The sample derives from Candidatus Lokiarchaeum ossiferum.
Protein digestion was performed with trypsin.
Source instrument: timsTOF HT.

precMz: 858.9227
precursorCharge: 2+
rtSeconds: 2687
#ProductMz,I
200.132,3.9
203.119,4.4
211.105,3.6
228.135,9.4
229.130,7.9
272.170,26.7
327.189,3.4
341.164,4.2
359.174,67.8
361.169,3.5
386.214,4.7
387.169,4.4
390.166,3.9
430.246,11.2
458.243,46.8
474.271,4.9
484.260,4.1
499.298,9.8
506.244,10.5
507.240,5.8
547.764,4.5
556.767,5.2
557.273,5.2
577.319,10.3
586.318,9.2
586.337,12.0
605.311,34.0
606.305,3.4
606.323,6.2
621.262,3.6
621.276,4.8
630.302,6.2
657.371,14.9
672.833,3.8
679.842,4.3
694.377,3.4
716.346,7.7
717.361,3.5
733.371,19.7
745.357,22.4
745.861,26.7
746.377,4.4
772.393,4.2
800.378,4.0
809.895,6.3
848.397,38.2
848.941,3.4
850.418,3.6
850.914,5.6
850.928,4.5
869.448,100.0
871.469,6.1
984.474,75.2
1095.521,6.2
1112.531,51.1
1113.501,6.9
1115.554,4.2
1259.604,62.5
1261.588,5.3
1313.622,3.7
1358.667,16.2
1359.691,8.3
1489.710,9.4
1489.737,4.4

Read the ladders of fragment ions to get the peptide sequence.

The precursor at m/z 858.9227, charge 2+, has a neutral mass of 1715.831 Da.

y ladder (C-terminus first), start = water + proton (19.018):
y2 272.170: +253.152 = possibly P + R
y3 386.214: +114.044 = N
y4 499.298: +113.084 = L/I
y5 586.337: +87.039 = S
y6 657.371: +71.034 = A
y7 772.393: +115.022 = D
y8 869.448: +97.055 = P
y9 984.474: +115.026 = D
y10 1112.531: +128.057 = Q
y11 1259.604: +147.073 = F
y12 1358.667: +99.063 = V
y13 1489.710: +131.043 = M
What remains between the final y ion and the whole peptide (MH+)? 227.13 = possibly A + R, or L/I + N, or Q + V

Series: b; read from: N-terminus; start: a proton (1.007):
b2 228.135: +227.128 = possibly A + R, or L/I + N, or Q + V
b3 359.174: +131.039 = M
b4 458.243: +99.069 = V
b5 605.311: +147.068 = F
b6 733.371: +128.060 = Q
b7 848.397: +115.026 = D

So far the sequence reads [227.128]MVFQDPDASLN[253.152], with masses in place of the unread parts. Any L could be I.

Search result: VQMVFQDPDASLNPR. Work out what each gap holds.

- VQ: calculated 227.127, observed 227.128
- PR: calculated 253.154, observed 253.152
Its calculated mass is 1715.830 Da, and the precursor gives 1715.831.

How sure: almost certain
Annotated peaks:
| m/z | ion |
|---|---|
| 272.170 | y2 |
| 386.214 | y3 |
| 499.298 | y4 |
| 586.337 | y5 |
| 657.371 | y6 |
| 772.393 | y7 |
| 869.448 | y8 |
| 984.474 | y9 |
| 1112.531 | y10 |
| 556.767 | y10(2+) |
| 1259.604 | y11 |
| 630.302 | y11(2+) |
| 1358.667 | y12 |
| 679.842 | y12(2+) |
| 1489.710 | y13 |
| 745.357 | y13(2+) |
| 228.135 | b2 |
| 359.174 | b3 |
| 458.243 | b4 |
| 605.311 | b5 |
| 733.371 | b6 |
| 848.397 | b7 |
| 547.764 | y10-18(2+) |
| 800.378 | y14-18(2+) |
| 211.105 | b2-17 |
| 341.164 | b3-18 |
| 716.346 | b6-17 |
| 1113.501 | b10-18 |
| 1313.622 | b12-18 |
| 430.246 | a4 |
| 577.319 | a5 |
| 850.418 | precursor-17(2+) |
| 506.244 | QMVF internal |
| 557.273 | y10(2+) isotope |
| 745.861 | y13(2+) isotope |
| 850.914 | precursor-17(2+) isotope |